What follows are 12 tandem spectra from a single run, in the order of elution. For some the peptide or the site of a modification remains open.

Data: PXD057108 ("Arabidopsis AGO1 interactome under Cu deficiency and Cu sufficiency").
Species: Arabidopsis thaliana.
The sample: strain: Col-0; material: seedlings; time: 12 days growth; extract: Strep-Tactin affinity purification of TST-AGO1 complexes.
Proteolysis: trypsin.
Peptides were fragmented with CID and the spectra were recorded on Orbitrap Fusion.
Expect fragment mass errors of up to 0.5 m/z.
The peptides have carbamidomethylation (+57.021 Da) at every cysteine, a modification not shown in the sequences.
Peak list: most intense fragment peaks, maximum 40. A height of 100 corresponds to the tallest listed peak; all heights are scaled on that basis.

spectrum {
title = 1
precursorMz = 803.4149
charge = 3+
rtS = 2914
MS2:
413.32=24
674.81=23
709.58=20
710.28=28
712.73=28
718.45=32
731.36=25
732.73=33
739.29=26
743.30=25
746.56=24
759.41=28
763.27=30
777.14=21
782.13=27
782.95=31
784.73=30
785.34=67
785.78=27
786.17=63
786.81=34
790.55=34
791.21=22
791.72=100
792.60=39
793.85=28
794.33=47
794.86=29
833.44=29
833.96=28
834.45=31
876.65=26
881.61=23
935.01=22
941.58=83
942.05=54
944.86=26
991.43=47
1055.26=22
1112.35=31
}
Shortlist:
1) GKLQLSDNRDGFSLIDDTAVSR isolated at M+1 | 0.45
2) GKLQLSDN(+0.98)RDGFSLIDDTAVSR | 0.10
The extra dalton could be deamidation or an isotope peak.
Labelled peaks (top candidate): [(763.27, "y7"), (876.65, "y8"), (833.44, "y15^2"), (991.43, "y18^2"), (1055.26, "y19^2"), (710.28, "b13^2 or b20-H2O^3")]

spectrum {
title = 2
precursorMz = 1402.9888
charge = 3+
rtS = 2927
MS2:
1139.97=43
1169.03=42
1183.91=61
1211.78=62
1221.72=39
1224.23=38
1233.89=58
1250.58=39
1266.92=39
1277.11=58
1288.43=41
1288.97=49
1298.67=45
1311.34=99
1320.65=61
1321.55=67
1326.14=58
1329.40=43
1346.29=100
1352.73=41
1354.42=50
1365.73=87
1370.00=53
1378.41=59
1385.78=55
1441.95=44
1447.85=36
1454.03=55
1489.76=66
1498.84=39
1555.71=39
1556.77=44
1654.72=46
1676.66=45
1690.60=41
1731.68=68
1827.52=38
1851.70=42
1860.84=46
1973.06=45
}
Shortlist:
1) KLENLESEILEQQHAGSIDNDVSVDDDKNASDYCQPK isolated at M+3 | 0.45
Labelled peaks: [(1555.71, "y13"), (1654.72, "y14"), (1221.72, "y22^2"), (1454.03, "y26^2"), (1298.67, "b11"), (1556.77, "y13 iso1")]

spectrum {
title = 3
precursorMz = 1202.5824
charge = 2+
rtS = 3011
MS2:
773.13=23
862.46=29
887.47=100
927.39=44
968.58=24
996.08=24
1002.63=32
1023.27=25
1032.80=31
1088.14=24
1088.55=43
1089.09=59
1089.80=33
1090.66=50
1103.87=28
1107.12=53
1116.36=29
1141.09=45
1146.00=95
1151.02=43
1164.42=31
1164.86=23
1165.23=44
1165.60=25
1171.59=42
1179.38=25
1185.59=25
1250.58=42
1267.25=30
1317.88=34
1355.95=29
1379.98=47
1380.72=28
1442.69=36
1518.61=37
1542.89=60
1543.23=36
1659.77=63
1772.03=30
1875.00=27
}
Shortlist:
1) SAVSTSTIDYEFTDGGKEVELR | 0.90
Bond coverage: 6 of 21
Labelled peaks: [(887.47, "y8"), (1002.63, "y9"), (1103.87, "y10"), (1250.58, "y11"), (1379.98, "y12"), (1542.89, "y13"), (862.46, "b9")]

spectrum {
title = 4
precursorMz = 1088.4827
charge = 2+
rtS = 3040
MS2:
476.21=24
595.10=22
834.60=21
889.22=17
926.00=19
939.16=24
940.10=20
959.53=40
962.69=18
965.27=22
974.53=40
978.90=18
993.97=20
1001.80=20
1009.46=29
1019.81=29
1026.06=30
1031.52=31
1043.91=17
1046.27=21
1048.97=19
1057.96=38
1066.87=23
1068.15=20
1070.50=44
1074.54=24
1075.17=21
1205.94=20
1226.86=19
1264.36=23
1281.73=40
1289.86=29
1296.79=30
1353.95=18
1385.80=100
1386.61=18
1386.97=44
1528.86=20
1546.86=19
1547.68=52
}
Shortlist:
1) GTGTAN(+0.98)QCPTIDGGSETFSFK | 0.35
2) GTGTANQ(+0.98)CPTIDGGSETFSFK | 0.30
Too few site-determining ions to place the modification firmly.
Labelled peaks (top candidate): [(959.53, "y9"), (1074.54, "y10"), (1385.80, "y13"), (1009.46, "y19^2"), (1547.68, "b16"), (1386.61, "y13 iso1")]

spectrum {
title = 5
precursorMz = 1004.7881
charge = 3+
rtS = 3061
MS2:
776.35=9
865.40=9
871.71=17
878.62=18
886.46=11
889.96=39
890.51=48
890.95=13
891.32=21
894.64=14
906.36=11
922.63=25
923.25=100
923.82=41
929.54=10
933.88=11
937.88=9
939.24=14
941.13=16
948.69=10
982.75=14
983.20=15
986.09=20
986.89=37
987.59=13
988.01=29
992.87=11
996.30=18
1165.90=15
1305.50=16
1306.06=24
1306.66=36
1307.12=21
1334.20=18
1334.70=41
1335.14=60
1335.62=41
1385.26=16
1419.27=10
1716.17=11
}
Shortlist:
1) NMVGPGQVDDELEDEVGGECGKYGTVTR isolated at M+1 | 0.60
Labelled peaks: [(1306.06, "y24^2"), (1334.20, "y25^2"), (889.96, "y25^3"), (923.25, "y26^3"), (986.09, "b19^2"), (1419.27, "b27^2")]

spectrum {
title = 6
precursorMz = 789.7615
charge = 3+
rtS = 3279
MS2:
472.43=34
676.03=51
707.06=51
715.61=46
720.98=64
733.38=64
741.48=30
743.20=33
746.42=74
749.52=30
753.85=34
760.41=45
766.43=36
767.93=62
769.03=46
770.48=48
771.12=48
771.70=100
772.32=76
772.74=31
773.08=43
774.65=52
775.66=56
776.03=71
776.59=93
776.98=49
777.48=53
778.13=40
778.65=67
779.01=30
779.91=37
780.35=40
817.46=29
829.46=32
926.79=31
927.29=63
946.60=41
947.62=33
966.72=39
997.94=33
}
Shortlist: no confident match

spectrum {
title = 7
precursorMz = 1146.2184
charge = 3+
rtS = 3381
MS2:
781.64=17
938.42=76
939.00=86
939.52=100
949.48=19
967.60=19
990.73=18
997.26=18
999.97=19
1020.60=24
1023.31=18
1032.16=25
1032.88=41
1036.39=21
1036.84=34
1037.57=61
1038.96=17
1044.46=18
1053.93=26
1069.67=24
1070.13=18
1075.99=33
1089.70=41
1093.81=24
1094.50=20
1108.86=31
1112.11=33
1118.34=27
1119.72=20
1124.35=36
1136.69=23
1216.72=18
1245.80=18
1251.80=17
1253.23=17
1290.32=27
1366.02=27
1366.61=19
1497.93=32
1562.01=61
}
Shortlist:
1) GTFYGKGAQQVNLPVPEGCTDPVAENFDPTAR isolated at M+1 | 0.75
Labelled peaks: [(949.48, "y8"), (1020.60, "y9"), (1119.72, "y10"), (1216.72, "y11"), (938.42, "y17^2"), (1036.84, "y19^2"), (1251.80, "b12"), (1366.02, "b26^2")]

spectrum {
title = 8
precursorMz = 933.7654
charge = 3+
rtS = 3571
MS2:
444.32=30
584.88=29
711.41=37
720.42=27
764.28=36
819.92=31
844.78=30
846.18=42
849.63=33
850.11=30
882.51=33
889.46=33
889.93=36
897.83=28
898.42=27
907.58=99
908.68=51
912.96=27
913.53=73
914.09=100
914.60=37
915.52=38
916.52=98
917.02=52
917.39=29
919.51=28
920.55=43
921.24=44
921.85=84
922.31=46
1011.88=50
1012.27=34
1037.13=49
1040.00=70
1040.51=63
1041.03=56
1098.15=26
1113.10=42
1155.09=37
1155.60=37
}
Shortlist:
1) DFDLNDGPVGDDAAVEPSMVLNQHSR isolated at M+1 | 0.60
Labelled peaks: [(913.53, "y17^2"), (1011.88, "y19^2"), (1040.00, "y20^2"), (846.18, "y24^3"), (720.42, "b6")]

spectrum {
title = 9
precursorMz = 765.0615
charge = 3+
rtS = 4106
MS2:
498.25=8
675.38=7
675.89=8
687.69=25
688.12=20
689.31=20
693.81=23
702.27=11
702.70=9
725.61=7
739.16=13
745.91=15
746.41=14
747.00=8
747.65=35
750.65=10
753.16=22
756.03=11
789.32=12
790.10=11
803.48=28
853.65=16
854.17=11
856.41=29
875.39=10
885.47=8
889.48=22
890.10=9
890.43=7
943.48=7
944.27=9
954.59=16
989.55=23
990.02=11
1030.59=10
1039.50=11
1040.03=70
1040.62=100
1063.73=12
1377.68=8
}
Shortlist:
1) TLTAEAESFLKEGIQEQ(+0.98)LER | 0.80
2) TLTAEAESFLKEGIQ(+0.98)EQLER | 0.10
Too few site-determining ions to place the modification firmly.
Labelled peaks (top candidate): [(675.38, "y5"), (789.32, "y13^2"), (854.17, "y14^2"), (889.48, "y15^2"), (989.55, "y17^2"), (1040.03, "y18^2"), (693.81, "y18^3"), (1063.73, "b10"), (1377.68, "b13"), (689.31, "b13^2"), (725.61, "y19-H2O^3"), (498.25, "b5-H2O"), (745.91, "y12^2 or b14^2"), (803.48, "y6 or b8")]

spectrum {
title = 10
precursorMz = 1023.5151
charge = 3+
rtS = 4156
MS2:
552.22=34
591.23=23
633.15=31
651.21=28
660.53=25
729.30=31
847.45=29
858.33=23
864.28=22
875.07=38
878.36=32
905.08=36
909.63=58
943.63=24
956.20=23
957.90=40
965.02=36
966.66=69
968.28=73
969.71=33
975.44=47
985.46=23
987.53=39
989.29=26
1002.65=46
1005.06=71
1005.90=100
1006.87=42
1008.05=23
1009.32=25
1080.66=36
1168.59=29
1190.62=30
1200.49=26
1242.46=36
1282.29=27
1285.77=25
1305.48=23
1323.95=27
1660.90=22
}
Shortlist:
1) VVDLAHLVASKWPGAEAVGSGDPLEDFCK isolated at M+1 | 0.75
Labelled peaks: [(1080.66, "y9"), (1323.95, "y12"), (875.07, "y17^2"), (968.28, "y18^2"), (1285.77, "y24^2"), (1005.90, "b10"), (660.53, "b12^2"), (864.28, "b17-H2O^2"), (1006.87, "b10 iso1")]

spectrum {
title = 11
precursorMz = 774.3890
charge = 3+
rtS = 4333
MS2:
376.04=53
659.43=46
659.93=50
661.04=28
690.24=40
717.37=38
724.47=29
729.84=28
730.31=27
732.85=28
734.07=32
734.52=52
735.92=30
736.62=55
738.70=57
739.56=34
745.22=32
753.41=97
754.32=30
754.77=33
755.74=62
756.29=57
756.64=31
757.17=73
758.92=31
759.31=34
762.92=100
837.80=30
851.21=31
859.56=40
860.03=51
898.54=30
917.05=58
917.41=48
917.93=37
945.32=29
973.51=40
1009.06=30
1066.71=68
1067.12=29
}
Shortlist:
1) (+42.01)-M(+15.99)DAIDSVVDPLRDFAKDSIR | 0.40
Labelled peaks: [(659.43, "y11^2"), (717.37, "y12^2"), (859.56, "y15^2"), (917.41, "y16^2"), (973.51, "y17^2"), (1066.71, "y19^2"), (376.04, "b3")]

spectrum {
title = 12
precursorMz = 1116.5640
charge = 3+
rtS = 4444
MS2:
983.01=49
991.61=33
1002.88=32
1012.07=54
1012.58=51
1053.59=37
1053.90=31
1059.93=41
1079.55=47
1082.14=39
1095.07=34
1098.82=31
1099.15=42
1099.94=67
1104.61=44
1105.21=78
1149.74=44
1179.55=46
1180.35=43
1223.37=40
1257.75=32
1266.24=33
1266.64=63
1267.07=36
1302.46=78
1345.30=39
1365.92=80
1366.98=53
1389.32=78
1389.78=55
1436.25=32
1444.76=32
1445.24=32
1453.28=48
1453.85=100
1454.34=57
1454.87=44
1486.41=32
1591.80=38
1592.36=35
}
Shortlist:
1) NSLKESSASSPELATEESISEFLTQVTTLVK, carrying a sodium ion in place of a proton (+21.982 Da) at an undetermined site | 0.40
Labelled peaks: [(1149.74, "y10"), (1365.92, "y12"), (1179.55, "y21^2"), (1266.64, "y23^2"), (1345.30, "y25^2"), (1453.28, "y27^2"), (991.61, "b10"), (1099.94, "b21^2"), (1444.76, "b27^2"), (1366.98, "y12 iso1")]